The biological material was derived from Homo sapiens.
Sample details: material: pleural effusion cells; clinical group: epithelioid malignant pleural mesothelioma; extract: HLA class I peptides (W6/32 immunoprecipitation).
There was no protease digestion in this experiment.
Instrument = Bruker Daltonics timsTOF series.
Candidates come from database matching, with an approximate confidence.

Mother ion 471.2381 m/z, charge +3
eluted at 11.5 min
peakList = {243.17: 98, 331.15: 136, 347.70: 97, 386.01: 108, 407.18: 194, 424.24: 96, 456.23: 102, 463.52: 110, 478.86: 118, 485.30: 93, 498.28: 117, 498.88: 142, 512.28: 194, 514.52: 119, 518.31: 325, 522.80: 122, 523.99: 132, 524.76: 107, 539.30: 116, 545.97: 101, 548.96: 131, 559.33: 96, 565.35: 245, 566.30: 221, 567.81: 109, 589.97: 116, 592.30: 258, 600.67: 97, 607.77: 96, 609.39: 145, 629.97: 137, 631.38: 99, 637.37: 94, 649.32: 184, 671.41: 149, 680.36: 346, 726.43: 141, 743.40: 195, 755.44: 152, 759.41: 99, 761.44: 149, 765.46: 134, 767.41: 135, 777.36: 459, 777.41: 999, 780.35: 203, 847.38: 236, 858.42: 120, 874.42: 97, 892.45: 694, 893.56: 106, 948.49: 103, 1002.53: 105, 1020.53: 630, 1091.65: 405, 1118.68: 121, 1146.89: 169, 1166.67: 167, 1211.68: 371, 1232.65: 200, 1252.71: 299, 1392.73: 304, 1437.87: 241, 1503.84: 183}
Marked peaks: 565.35 [y4]; 680.36 [y5 +D]; 777.41 [y6 +P]; 892.45 [y7 +D]; 1020.53 [y8 +K]; 592.30 [y9++ +Y]; 847.38 [b7]; 759.41 [y6-H2O]; 874.42 [y7-H2O]; 1002.53 [y8-H2O]; 407.18 [internal YKD]
Likeliest peptide: DIYKDPDYVRK 99%
PTMs: none | Elemental formula: C64H98N16O20 | Theoretical neutral mass: 1410.7143 Da | Error: -15.5 ppm | Bond coverage: 6 of 10 | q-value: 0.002